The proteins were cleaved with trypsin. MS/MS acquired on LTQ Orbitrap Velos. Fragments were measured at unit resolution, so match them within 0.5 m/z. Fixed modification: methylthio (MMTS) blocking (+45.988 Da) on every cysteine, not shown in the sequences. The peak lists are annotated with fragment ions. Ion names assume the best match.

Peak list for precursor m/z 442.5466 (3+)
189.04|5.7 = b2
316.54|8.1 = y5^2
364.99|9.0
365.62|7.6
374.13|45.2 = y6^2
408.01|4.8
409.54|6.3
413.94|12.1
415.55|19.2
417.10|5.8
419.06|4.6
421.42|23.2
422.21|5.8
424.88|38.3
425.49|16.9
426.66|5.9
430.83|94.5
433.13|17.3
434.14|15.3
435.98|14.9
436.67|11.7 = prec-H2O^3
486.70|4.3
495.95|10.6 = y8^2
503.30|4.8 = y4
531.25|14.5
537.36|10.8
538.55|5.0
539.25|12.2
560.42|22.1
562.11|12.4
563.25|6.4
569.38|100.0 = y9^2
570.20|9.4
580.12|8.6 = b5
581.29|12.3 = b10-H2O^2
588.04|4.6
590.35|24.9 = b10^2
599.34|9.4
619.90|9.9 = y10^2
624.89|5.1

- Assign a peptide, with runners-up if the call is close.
  STM(ox)EDDKLKDK - 0.99

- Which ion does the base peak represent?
  The signal at m/z 569.38 corresponds to y9^2, namely the last 9 residues (MEDDKLKDK), charge 2+.